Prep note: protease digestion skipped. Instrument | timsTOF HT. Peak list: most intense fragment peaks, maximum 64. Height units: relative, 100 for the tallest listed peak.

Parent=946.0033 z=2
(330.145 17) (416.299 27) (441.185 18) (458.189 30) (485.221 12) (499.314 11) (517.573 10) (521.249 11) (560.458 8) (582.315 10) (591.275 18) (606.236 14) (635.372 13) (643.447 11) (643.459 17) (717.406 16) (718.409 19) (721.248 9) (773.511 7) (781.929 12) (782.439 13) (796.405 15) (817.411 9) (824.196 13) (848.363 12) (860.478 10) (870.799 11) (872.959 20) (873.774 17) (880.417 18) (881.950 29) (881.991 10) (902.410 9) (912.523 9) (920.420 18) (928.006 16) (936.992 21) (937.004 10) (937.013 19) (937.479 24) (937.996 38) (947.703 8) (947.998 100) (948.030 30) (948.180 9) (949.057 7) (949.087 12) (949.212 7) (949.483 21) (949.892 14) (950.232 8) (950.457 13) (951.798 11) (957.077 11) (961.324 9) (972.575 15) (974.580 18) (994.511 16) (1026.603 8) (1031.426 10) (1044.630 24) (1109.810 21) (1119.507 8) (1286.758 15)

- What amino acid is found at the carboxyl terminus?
  That is lysine (K).

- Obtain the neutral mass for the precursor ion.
  In daltons, 1889.992, from (m/z − 1.00728) × 2.

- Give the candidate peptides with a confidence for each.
  [+42.0106]-SQAEFDKAAEEVKRLK
Confidence: high

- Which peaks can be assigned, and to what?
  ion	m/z
y3+	416.299
b4+	458.189
y11-NH3++	635.372
y5+	643.459
y12++	717.406
y13++	781.929
b7+	848.363
b15++	872.959
precursor-H2O++	936.992
precursor-NH3++	937.479
y8+	972.575
y9-NH3+	1026.603
b10+	1119.507
y11+	1286.758